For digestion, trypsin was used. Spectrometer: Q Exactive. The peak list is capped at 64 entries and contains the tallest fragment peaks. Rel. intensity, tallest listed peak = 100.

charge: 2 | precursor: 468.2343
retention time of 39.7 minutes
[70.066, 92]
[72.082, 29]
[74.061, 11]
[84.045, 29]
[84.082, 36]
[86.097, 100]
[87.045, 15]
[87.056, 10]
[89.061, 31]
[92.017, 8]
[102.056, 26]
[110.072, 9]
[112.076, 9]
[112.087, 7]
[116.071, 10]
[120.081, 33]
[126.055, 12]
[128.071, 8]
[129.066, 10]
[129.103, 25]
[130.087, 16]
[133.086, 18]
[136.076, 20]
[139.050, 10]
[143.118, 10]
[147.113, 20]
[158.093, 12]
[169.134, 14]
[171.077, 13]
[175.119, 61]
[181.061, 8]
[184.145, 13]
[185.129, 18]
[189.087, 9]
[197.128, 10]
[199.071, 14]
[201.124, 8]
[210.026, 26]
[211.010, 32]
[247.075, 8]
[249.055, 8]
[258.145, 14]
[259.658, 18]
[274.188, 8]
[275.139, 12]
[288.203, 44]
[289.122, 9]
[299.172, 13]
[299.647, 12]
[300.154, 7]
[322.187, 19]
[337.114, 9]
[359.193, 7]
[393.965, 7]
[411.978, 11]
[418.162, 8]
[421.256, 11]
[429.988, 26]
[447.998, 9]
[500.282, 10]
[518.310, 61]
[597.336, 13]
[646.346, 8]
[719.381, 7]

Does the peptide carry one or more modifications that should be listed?
No, there is none to report.

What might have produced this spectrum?
ESSNPVFR (very strong)

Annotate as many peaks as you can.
{"70.066": "immonium P", "72.082": "immonium V", "84.045": "immonium E-18", "87.056": "immonium N", "102.056": "a1", "112.087": "immonium R-17", "120.081": "immonium F", "158.093": "y1-17", "175.119": "y1", "189.087": "a2", "199.071": "b2-18", "259.658": "y4^2+", "322.187": "y2", "418.162": "b4", "421.256": "y3", "518.310": "y4", "719.381": "y6"}

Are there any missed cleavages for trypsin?
Count: 0.

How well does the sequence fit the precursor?
+3.4 ppm, based on a calculated m/z of 468.2327.